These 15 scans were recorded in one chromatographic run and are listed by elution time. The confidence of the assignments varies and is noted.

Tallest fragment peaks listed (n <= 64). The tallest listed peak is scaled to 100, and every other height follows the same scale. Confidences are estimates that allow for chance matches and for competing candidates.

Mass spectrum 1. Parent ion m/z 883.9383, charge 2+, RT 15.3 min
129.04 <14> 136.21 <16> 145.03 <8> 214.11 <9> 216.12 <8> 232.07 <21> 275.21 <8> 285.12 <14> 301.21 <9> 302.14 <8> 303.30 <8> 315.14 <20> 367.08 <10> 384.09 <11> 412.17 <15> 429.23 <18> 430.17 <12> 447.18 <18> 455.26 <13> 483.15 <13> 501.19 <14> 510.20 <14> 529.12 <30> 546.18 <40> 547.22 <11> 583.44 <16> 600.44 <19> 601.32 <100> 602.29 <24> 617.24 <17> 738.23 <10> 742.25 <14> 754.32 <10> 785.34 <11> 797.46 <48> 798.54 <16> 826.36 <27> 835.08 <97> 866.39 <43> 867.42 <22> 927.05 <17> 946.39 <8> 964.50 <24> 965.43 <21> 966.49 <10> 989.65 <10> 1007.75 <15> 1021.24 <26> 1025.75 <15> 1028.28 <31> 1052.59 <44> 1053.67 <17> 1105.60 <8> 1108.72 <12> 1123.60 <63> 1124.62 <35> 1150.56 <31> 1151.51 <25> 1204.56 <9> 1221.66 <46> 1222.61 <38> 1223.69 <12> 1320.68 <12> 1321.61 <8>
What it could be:
#1 SGSTNVASVS(+79.97)PVPAGTKK [98%]
Chemical formula: C71H124N21O29P
Share of listed intensity explained: 68%
Peak annotations:
- 129.04: y1-H2O
- 145.03: b2
- 214.11: b3-H2O
- 232.07: b3
- 275.21: y2
- 315.14: b4-H2O
- 429.23: b5-H2O
- 447.18: b5
- 529.12: b6-NH3
- 546.18: b6
- 547.22: b6 M+1
- 601.32: y6
- 602.29: y6 M+1
- 617.24: b7
- 785.34: b9-H2O
- 797.46: y8
- 798.54: y8 M+1
- 835.08: precursor-H3PO4++
- 866.39: y9-H3PO4
- 867.42: y9-H3PO4 M+1
- 946.39: y9-H2O
- 964.50: y9
- 1052.59: y11-H3PO4
- 1053.67: y11-H3PO4 M+1
- 1123.60: y12-H3PO4
- 1124.62: y12-H3PO4 M+1
- 1150.56: y11
- 1151.51: y11 M+1
- 1204.56: y12-NH3
- 1221.66: y12
- 1222.61: y12 M+1
- 1320.68: y13
- 1321.61: y13 M+1

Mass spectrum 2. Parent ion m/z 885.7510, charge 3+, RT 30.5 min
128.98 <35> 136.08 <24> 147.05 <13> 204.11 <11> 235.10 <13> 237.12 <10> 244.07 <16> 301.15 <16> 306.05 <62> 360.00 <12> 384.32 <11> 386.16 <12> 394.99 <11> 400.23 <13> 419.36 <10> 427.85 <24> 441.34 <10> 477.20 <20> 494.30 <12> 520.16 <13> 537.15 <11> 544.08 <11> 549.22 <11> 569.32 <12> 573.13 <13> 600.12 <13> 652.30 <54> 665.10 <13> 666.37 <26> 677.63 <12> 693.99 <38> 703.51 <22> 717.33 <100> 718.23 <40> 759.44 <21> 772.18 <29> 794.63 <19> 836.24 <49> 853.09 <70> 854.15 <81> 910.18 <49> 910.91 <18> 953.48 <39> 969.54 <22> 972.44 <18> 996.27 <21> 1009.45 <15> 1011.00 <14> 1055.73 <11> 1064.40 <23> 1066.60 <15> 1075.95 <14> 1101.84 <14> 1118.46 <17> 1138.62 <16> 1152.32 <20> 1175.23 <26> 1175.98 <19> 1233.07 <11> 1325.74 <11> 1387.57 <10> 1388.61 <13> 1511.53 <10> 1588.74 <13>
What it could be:
#1 DGQVQHGNPGPNQGMAIVHPAQDMR picked at isotope +1 [99%]
Chemical formula: C109H172N38O36S2
Share of listed intensity explained: 52%
Protein: pre-mRNA 3' end processing protein WDR33 (wdr33.L, A0A1L8GAN7)
Peak annotations:
- 301.15: b3
- 306.05: y2
- 400.23: b4
- 427.85: y7++
- 477.20: y8++
- 544.08: b11++
- 549.22: y4
- 569.32: y10++
- 665.10: b6 or b13++
- 693.99: b14++
- 717.33: y6
- 718.23: y6 M+1
- 759.44: b15++
- 794.63: b16++
- 836.24: b8
- 854.15: y7
- 910.18: y17++
- 953.48: y8
- 969.54: b19++
- 972.44: b10-H2O
- 1064.40: y20++
- 1066.60: y9
- 1175.23: b23++
- 1325.74: y12
- 1588.74: b16

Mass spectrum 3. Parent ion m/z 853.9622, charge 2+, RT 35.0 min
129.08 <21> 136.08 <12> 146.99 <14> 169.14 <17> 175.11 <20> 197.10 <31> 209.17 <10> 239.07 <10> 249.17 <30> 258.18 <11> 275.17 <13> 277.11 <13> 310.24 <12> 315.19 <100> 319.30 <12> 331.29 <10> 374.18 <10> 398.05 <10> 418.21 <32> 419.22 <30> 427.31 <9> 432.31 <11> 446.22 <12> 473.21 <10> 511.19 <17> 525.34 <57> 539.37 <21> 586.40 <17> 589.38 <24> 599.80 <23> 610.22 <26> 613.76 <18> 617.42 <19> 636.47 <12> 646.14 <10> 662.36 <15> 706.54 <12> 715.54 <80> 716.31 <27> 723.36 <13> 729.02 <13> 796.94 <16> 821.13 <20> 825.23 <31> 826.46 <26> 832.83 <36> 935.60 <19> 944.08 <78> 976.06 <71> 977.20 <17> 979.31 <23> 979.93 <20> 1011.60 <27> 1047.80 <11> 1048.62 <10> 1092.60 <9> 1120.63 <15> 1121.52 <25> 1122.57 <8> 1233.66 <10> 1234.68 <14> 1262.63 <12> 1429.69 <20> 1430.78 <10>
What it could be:
#1 IYPVIHEMHPTLAGK picked at isotope +1 [99%]
Chemical formula: C79H124N20O20S
Share of listed intensity explained: 24%
Peak annotations:
- 129.08: y1-H2O
- 136.08: immonium Y
- 146.99: y1
- 249.17: a2
- 258.18: y3-NH3
- 275.17: y3
- 277.11: b2
- 374.18: b3
- 473.21: b4
- 586.40: y6 or b5
- 617.42: y11++
- 715.54: y13++
- 723.36: b6 or y7
- 796.94: y14++
- 1120.63: y10 or b9
- 1233.66: y11
- 1429.69: y13
- 1430.78: y13 M+1

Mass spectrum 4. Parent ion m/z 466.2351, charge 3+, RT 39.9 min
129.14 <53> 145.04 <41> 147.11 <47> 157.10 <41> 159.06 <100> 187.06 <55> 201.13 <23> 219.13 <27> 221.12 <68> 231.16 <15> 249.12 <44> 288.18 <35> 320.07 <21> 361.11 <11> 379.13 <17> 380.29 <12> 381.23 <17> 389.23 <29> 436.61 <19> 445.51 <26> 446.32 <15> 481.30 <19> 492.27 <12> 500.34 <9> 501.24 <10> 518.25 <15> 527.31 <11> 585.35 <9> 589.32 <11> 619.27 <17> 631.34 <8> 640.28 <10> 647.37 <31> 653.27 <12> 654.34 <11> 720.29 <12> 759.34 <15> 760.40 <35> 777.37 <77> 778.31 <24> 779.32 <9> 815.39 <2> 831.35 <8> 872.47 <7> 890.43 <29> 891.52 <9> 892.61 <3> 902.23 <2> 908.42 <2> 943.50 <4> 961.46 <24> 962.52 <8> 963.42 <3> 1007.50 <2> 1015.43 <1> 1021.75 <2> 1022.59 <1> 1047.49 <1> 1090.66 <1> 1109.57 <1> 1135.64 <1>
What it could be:
#1 DATFALGTTHSFK picked at isotope +1 [99%]
Chemical formula: C63H94N16O20
Share of listed intensity explained: 50%
Protein: Leukotriene A-4 hydrolase (lta4h.L, Q6IP81)
Peak annotations:
- 129.14: y1-H2O
- 147.11: y1
- 159.06: a2
- 187.06: b2
- 288.18: b3
- 361.11: y6++
- 381.23: y3
- 389.23: y7++ or b8++
- 481.30: y9++
- 501.24: y4-NH3
- 518.25: y4
- 619.27: y5 or b6
- 720.29: y6
- 759.34: b8-H2O or y7-H2O
- 777.37: y7 or b8
- 872.47: y8-H2O
- 890.43: y8
- 891.52: y8 M+1
- 943.50: y9-H2O
- 961.46: y9
- 962.52: y9 M+1
- 1015.43: b10

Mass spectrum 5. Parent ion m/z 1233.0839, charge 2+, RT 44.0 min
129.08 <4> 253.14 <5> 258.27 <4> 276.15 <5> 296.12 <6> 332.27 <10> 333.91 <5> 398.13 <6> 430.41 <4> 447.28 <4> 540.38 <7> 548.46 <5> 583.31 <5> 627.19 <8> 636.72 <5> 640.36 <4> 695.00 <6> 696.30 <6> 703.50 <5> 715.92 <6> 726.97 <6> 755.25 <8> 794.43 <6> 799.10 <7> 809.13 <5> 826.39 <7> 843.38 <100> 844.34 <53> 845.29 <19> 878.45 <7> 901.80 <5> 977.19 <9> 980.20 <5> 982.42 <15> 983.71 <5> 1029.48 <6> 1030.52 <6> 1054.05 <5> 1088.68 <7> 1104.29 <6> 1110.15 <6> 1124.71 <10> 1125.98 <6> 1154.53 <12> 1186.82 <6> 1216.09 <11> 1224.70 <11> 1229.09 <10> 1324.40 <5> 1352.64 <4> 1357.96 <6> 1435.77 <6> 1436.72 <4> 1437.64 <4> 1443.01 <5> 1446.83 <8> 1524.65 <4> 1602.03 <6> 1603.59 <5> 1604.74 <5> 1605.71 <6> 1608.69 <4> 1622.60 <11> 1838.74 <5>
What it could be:
#1 SAHDESPGNNVVDISVPPTTDGQK picked at isotope +1 [50%]
#2 SAHDESPGN(+0.98)NVVDISVPPTTDGQK [25%]
#3 SAHDESPGNN(+0.98)VVDISVPPTTDGQK [10%]
The 1 Da shift has two readings: isotope or deamidation.
Peak annotations (best match):
- 129.08: y1-H2O
- 296.12: b3
- 332.27: y3
- 447.28: y4
- 627.19: b6
- 696.30: a7
- 826.39: y8-NH3
- 843.38: y8
- 844.34: y8 M+1
- 878.45: b9-NH3
- 1029.48: y10
- 1124.71: y11-H2O
- 1435.77: b14
- 1436.72: b14 M+1

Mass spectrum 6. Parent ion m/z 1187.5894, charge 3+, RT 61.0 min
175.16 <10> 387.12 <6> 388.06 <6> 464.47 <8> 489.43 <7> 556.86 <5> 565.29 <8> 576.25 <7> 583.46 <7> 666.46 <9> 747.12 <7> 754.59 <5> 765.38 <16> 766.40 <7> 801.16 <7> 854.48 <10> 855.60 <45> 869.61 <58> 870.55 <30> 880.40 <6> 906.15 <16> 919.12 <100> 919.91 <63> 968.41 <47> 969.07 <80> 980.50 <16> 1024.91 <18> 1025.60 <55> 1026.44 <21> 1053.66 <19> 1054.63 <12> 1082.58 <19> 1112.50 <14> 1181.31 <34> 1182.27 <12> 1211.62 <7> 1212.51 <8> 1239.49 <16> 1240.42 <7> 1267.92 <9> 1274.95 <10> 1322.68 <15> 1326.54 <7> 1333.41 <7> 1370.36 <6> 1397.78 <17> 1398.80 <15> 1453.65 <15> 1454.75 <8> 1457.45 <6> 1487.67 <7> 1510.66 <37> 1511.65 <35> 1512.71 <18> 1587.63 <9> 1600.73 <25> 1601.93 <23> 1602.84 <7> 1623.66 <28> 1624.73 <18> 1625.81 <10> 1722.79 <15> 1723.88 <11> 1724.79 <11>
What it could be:
#1 TERPVNSAAVSPIYDHVVLGGGQEAMDVTTTSTR picked at isotope +2 [95%]
Chemical formula: C150H244N44O54S
Share of listed intensity explained: 64%
Protein: Eukaryotic translation initiation factor 3 subunit I (eif3i, Q66J51)
Peak annotations:
- 175.16: y1
- 387.12: b3
- 556.86: b11++
- 583.46: b5
- 666.46: y6
- 765.38: y7
- 801.16: b15++
- 855.60: b8
- 869.61: b16++
- 880.40: y8
- 919.12: b17++
- 968.41: b18++
- 1024.91: b19++
- 1025.60: b10
- 1026.44: b10 M+1
- 1053.66: b20++
- 1082.58: y10
- 1112.50: b11
- 1181.31: precursor-H2O+++
- 1211.62: y11
- 1239.49: b24++
- 1267.92: y24++
- 1274.95: b25++
- 1322.68: b13
- 1397.78: b27++
- 1453.65: y14
- 1454.75: y14 M+1
- 1510.66: y15
- 1511.65: y15 M+1
- 1600.73: b15
- 1623.66: y16
- 1624.73: y16 M+1
- 1722.79: y17
- 1723.88: y17 M+1

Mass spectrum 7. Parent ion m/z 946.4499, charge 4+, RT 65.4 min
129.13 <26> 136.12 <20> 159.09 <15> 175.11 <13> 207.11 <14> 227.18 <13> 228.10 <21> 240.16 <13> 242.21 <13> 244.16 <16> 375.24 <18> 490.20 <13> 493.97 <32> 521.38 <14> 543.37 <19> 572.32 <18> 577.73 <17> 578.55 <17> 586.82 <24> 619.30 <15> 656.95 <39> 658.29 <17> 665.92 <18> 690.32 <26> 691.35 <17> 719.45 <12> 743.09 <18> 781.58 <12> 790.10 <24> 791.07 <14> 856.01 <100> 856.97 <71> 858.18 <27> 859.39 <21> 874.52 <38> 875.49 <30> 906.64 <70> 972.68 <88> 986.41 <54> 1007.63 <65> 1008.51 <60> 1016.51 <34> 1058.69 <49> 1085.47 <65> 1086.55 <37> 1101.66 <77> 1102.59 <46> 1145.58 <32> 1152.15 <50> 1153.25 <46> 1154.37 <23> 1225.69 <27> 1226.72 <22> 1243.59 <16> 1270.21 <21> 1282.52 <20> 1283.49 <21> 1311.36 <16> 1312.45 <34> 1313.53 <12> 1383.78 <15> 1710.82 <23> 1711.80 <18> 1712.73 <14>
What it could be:
#1 LNAAHYSTGAVSASFTSTAMTPETTHEAAAIAEDTVR picked at isotope +3 [99%]
Chemical formula: C160H251N45O59S
Share of listed intensity explained: 53%
Protein: RING-type E3 ubiquitin-protein ligase PPIL2 (ppil2.S, Q7ZTM1)
Peak annotations:
- 136.12: immonium Y
- 175.11: y1
- 228.10: b2
- 375.24: y3
- 490.20: y4
- 493.97: b10++
- 543.37: b11++
- 586.82: b12++
- 619.30: y5
- 665.92: b14++
- 690.32: y6
- 743.09: y14++
- 790.10: b16++
- 856.01: y16++
- 874.52: y8
- 906.64: y17++
- 986.41: b10
- 1007.63: y19++
- 1016.51: y10
- 1085.47: b11
- 1086.55: b11 M+1
- 1101.66: y21++
- 1145.58: y11
- 1152.15: y22++
- 1225.69: y23++
- 1243.59: b13
- 1282.52: y12
- 1383.78: y13
- 1710.82: y16
- 1711.80: y16 M+1

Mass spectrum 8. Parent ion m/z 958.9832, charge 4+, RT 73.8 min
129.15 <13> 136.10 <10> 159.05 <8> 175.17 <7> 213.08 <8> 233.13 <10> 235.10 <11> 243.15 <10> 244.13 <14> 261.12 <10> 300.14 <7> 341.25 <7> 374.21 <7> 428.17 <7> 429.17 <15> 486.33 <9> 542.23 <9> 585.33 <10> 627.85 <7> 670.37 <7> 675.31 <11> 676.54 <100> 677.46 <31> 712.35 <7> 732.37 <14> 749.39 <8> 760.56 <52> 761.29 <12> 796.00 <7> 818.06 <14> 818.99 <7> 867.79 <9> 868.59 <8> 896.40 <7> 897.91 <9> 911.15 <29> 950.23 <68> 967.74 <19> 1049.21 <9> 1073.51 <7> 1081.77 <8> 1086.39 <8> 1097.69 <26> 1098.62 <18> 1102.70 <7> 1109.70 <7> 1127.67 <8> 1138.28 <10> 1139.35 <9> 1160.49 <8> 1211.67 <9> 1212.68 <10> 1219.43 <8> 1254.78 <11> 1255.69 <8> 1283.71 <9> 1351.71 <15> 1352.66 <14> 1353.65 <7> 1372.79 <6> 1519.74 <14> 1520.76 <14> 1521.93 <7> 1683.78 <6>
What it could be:
#1 IEWLQKNPDSPDTNPYLSVDPAPPAEEKDVPTLR picked at isotope +1 [95%]
Chemical formula: C171H263N43O57
Share of listed intensity explained: 61%
Protein: Deoxyhypusine hydroxylase (dohh, Q66KT3)
Peak annotations:
- 136.10: immonium Y
- 159.05: immonium W
- 175.17: y1
- 243.15: b2
- 244.13: y4++
- 429.17: b3
- 486.33: y4
- 542.23: b4
- 585.33: y5
- 627.85: y11++
- 670.37: b5
- 676.54: y12++
- 732.37: y20+++
- 760.56: y14++
- 818.06: y15++
- 911.15: y17++
- 950.23: b16++
- 967.74: y18++
- 1049.21: y19++
- 1097.69: y20++
- 1211.67: b10
- 1254.78: y11
- 1255.69: y11 M+1
- 1351.71: y12
- 1352.66: y12 M+1
- 1519.74: y14
- 1520.76: y14 M+1

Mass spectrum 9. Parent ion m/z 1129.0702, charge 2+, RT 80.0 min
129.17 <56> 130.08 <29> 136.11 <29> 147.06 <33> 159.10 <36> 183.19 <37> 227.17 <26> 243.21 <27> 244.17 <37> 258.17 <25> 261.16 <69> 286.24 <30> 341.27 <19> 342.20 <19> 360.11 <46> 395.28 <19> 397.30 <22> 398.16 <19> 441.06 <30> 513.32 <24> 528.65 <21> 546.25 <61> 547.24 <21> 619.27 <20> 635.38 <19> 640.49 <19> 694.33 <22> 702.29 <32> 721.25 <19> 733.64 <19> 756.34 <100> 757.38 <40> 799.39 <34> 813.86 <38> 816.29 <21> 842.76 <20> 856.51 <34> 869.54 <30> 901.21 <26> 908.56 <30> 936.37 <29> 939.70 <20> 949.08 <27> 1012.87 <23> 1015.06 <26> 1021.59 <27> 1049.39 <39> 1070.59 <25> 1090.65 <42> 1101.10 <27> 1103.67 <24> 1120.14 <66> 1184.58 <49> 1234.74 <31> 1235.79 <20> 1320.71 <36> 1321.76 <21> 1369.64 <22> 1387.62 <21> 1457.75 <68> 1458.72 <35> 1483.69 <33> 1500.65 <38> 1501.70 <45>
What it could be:
#1 EVDDLNLHSYSNLPIWVNK picked at isotope +1 [99%]
Chemical formula: C102H154N26O32
Share of listed intensity explained: 43%
Protein: Cytoplasmic dynein 1 heavy chain 1 (dync1h1.L, A0A1L8F9X9)
Peak annotations:
- 136.11: immonium Y
- 147.06: y1
- 159.10: immonium W
- 261.16: y2
- 360.11: y3
- 441.06: b4-H2O
- 546.25: y4
- 547.24: y4 M+1
- 694.33: b12++
- 756.34: y6
- 757.38: y6 M+1
- 799.39: b7
- 869.54: y7
- 936.37: b8
- 949.08: b16++
- 1070.59: y9
- 1320.71: y11
- 1321.76: y11 M+1
- 1369.64: b12-H2O
- 1387.62: b12
- 1457.75: y12
- 1458.72: y12 M+1
- 1500.65: b13

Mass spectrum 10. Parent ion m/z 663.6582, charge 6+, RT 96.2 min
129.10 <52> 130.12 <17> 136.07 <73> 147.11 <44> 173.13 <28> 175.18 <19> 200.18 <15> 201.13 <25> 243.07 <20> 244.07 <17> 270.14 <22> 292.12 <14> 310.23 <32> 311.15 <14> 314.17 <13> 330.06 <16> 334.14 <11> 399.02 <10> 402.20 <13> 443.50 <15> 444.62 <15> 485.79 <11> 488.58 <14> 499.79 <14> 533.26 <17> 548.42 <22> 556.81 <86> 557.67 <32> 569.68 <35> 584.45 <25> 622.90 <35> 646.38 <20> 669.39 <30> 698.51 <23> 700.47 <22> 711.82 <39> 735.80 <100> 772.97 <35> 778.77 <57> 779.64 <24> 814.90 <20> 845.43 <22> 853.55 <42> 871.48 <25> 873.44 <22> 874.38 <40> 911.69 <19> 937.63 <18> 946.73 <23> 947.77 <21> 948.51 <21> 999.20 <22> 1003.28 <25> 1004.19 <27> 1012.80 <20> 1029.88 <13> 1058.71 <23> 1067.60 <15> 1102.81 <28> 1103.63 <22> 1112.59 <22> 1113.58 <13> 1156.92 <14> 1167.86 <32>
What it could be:
#1 YGAQLSHIQNMISSLEAQLADLRSDMERQNHEYK picked at isotope +1 [80%]
#2 YGAQLSHIQNMISSLEAQLADLRSDMERQN(+0.98)HEYK [5%]
The 1 Da shift has two readings: isotope or deamidation.
Peak annotations (best match):
- 129.10: y1-H2O
- 136.07: immonium Y
- 147.11: y1
- 292.12: b3
- 310.23: y2
- 402.20: b4-H2O
- 499.79: b9++
- 533.26: b5
- 556.81: b10++
- 711.82: y17+++
- 735.80: y18+++
- 778.77: y19+++
- 853.55: y13++ or b8-NH3
- 874.38: y22+++
- 946.73: y15++
- 1003.28: y16++
- 1102.81: y18++
- 1112.59: b10
- 1113.58: b10 M+1

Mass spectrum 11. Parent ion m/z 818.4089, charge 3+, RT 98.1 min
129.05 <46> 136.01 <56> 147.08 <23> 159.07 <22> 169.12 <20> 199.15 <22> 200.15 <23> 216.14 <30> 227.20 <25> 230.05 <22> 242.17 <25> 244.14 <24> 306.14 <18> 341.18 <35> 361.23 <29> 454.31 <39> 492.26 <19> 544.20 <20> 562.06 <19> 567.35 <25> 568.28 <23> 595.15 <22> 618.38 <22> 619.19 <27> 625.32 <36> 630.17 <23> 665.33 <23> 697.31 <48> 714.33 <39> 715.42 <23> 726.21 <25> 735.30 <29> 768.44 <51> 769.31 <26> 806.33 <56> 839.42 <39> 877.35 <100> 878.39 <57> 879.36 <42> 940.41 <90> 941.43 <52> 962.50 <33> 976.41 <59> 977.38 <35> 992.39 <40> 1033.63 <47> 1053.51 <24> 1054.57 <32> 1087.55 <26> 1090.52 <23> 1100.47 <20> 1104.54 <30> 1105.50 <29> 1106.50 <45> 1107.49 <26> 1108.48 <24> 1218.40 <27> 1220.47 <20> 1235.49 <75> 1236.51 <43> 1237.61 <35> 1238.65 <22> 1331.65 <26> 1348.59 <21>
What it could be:
#1 IPNELFYDNELQVAANEMITK picked at isotope +1 [98%]
Chemical formula: C109H170N26O36S
Share of listed intensity explained: 44%
Peak annotations:
- 129.05: y1-H2O
- 136.01: immonium Y
- 147.08: y1
- 230.05: y2-H2O
- 361.23: y3
- 454.31: b4
- 492.26: y4
- 567.35: b5
- 618.38: b10++
- 697.31: b6-NH3
- 714.33: b6
- 715.42: b6 M+1
- 735.30: y6
- 806.33: y7
- 877.35: y8 or b7
- 976.41: y9
- 977.38: y9 M+1
- 992.39: b8
- 1104.54: y10
- 1106.50: b9
- 1107.49: b9 M+1
- 1235.49: b10
- 1236.51: b10 M+1
- 1348.59: b11

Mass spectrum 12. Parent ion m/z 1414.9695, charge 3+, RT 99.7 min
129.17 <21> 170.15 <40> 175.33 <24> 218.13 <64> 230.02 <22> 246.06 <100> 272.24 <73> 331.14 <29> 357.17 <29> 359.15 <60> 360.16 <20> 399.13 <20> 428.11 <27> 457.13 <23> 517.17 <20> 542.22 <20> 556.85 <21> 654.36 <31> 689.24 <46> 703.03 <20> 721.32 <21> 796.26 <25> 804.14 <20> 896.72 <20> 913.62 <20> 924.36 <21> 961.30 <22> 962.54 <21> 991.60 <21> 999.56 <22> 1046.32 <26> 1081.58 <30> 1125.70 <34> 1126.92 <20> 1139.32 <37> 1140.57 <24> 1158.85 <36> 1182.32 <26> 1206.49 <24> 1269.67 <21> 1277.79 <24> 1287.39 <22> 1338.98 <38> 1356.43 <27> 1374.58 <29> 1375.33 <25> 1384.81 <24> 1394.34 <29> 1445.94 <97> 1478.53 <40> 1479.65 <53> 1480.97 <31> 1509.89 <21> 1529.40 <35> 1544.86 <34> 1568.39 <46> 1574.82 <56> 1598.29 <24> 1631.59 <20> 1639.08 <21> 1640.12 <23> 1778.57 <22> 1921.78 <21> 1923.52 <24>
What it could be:
#1 NMIENSMFEEEPDVVDLAKEPTMNPLESEETEYEPR picked at isotope +1 [90%]
Chemical formula: C180H277N43O69S3
Share of listed intensity explained: 32%
Peak annotations:
- 175.33: y1
- 218.13: a2
- 246.06: b2
- 272.24: y2
- 331.14: a3
- 359.15: b3
- 360.16: b3 M+1
- 689.24: b6
- 961.30: y16++
- 1125.70: y19++
- 1139.32: y9
- 1182.32: y20++
- 1338.98: y23++
- 1478.53: y12
- 1921.78: y16

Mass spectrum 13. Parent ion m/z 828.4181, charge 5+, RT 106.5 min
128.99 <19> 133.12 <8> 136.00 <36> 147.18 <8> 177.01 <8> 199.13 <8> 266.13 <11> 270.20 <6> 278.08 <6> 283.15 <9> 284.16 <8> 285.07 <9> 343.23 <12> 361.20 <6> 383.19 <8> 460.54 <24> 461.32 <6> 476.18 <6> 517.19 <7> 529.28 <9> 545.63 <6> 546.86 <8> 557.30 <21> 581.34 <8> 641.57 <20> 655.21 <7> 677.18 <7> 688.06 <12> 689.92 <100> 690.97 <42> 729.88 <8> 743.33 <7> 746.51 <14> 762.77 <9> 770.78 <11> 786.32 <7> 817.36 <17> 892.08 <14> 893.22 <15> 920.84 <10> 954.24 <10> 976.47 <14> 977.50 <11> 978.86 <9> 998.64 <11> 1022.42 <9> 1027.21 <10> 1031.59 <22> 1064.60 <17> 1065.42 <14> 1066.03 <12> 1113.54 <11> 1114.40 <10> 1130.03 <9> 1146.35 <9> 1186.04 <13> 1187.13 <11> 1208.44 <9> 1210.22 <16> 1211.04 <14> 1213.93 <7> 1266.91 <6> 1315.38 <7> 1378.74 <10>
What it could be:
#1 FHEDFIWLHDSLIETEDYAGLIIPPAPAKPDFDAPR picked at isotope +2 [90%]
Chemical formula: C194H279N45O56
Share of listed intensity explained: 41%
Peak annotations:
- 136.00: immonium Y
- 285.07: b2
- 343.23: y3
- 529.28: b4
- 557.30: y10++
- 641.57: y12++
- 689.92: y13++
- 746.51: y14++
- 770.78: b12++
- 817.36: y7
- 892.08: b14++
- 1064.60: b17++ or b28+++
- 1113.54: y10
- 1114.40: y10 M+1
- 1146.35: b18++
- 1210.22: b20++
- 1266.91: b21++
- 1378.74: y13

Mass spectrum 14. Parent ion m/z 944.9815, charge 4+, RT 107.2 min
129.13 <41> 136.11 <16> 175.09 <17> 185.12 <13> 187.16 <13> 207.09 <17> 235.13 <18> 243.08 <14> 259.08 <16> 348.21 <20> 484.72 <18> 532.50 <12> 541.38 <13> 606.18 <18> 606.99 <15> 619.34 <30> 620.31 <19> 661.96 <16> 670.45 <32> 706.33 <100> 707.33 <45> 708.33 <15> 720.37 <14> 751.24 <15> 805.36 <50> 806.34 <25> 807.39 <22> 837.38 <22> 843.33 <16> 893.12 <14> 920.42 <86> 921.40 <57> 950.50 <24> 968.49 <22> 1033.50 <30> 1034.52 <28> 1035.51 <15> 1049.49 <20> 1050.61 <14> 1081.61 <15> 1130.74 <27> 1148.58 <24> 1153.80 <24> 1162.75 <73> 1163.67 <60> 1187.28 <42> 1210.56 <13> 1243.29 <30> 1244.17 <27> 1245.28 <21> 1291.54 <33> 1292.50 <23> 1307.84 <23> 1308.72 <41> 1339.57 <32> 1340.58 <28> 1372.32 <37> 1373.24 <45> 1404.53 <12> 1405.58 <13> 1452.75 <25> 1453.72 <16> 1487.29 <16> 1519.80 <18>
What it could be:
#1 SFLLQHNQLEELPDSIGHLSILEELDVSNNCLR picked at isotope +1 [98%]
Chemical formula: C164H263N45O55S
Share of listed intensity explained: 58%
Protein: Leucine-rich repeat-containing protein 40 (lrrc40, Q6GPJ5)
Peak annotations:
- 175.09: y1
- 207.09: a2
- 235.13: b2
- 348.21: b3
- 484.72: b8++
- 541.38: b9++
- 619.34: y5
- 670.45: b11++
- 706.33: y6
- 707.33: y6 M+1
- 805.36: y7
- 806.34: y7 M+1
- 920.42: y8
- 921.40: y8 M+1
- 950.50: b8-H2O
- 968.49: b8
- 1033.50: y9
- 1081.61: b9
- 1153.80: y21-H2O++
- 1162.75: y21++
- 1210.56: b10
- 1243.29: b22++
- 1291.54: y11
- 1292.50: y11 M+1
- 1307.84: b23++
- 1339.57: b11
- 1340.58: b11 M+1
- 1372.32: b24++
- 1404.53: y12 or y25++
- 1452.75: b12
- 1453.72: b12 M+1

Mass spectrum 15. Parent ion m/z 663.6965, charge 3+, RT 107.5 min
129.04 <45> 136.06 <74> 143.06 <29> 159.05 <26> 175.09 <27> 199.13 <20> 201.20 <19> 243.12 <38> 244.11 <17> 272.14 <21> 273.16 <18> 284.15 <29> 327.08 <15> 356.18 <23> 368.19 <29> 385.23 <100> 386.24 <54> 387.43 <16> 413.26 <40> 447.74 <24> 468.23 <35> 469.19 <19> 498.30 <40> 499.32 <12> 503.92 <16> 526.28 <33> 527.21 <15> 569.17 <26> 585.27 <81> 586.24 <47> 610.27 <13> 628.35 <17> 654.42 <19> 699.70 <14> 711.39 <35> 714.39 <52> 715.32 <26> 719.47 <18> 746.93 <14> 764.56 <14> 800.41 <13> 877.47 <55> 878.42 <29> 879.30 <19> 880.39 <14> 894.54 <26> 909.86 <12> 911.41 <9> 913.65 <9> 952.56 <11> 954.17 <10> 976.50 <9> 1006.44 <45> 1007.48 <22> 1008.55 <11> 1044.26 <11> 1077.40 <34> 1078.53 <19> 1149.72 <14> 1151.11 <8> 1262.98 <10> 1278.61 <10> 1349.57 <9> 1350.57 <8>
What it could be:
#1 GLIEIISNAAEYESIPIR picked at isotope +1 [99%]
Chemical formula: C89H146N22O29
Share of listed intensity explained: 52%
Peak annotations:
- 136.06: immonium Y
- 143.06: a2
- 175.09: y1
- 284.15: b3
- 368.19: y3-NH3
- 385.23: y3
- 413.26: b4
- 498.30: y4
- 499.32: y4 M+1
- 503.92: y8++
- 526.28: b5
- 527.21: b5 M+1
- 585.27: y5
- 714.39: y6
- 715.32: y6 M+1
- 877.47: y7
- 878.42: y7 M+1
- 909.86: y16++
- 911.41: b9
- 1006.44: y8
- 1007.48: y8 M+1
- 1077.40: y9
- 1078.53: y9 M+1
- 1349.57: y12
- 1350.57: y12 M+1

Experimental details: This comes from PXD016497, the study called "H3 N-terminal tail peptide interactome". Organism: Xenopus laevis. Streptavidin beads carrying biotinylated H3.3 tail peptides incubated with interphase or mitotic egg extracts, washed, on-bead trypsin/LysC digestion, C18 StageTip desalting; RSLCnano nanoLC coupled to an Orbitrap Fusion Tribrid; Sequest HF search (Proteome Discoverer). Experimental condition: material: egg extract; extract: biotinylated H3.3 N-terminal tail peptide pull-down, streptavidin beads. Cleavage enzyme: trypsin. These are HCD spectra. Expect fragment mass errors of up to 0.5 m/z.